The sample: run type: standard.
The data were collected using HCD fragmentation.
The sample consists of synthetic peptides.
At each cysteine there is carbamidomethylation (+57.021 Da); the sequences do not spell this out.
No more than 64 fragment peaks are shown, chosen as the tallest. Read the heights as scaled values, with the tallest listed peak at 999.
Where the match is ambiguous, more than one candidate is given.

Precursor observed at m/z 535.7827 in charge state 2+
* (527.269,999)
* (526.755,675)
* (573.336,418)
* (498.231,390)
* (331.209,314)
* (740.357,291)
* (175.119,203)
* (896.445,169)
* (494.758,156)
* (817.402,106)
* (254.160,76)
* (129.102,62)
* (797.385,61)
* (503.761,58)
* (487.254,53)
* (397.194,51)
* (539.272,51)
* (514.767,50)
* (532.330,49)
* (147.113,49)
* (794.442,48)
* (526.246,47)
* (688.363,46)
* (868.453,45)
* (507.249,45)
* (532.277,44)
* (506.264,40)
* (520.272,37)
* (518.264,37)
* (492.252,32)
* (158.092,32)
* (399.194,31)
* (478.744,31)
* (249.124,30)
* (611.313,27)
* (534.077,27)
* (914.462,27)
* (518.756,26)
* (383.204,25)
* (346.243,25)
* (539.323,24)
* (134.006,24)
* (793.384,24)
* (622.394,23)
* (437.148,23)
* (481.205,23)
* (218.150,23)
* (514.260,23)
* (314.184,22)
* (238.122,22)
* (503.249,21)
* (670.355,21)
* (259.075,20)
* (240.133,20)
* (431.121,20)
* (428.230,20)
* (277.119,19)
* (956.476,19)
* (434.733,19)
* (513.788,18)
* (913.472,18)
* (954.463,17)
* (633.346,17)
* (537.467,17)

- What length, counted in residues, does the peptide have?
  It has 9 residues.

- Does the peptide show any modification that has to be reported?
  No reportable modification.

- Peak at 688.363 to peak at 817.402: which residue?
  Gap 129.039: glutamate (E), residue mass 129.043.

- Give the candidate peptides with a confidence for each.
  PREDIEGVR
Chance of being right: 0.99

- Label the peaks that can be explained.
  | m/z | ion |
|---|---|
| 158.092 | y1-NH3 |
| 175.119 | y1 |
| 254.160 | b2 |
| 314.184 | y3-NH3 |
| 331.209 | y3 |
| 383.204 | b3 |
| 399.194 | b7(2+) |
| 478.744 | y8-NH3(2+) |
| 481.205 | b4-NH3 |
| 487.254 | y8(2+) |
| 498.231 | b4 |
| 514.260 | int. REDI |
| 527.269 | parent-NH3(2+) |
| 573.336 | y5 |
| 611.313 | b5 |
| 670.355 | y6-H2O |
| 688.363 | y6 |
| 740.357 | b6 |
| 797.385 | b7 |
| 817.402 | y7 |
| 868.453 | a8 |
| 896.445 | b8 |
| 956.476 | y8-NH3 |

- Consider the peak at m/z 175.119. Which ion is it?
  m/z 175.119: y1, the last residue (R), charge 1+.

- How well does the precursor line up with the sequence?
  m/z (calc) = 535.7831; error = -0.7 ppm.

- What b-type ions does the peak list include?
  b2, b3, b4, b5, b6, b7 and b8.

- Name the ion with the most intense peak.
  The peak at m/z 527.269 is the ion parent-NH3(2+), which here means the whole peptide after loss of ammonia.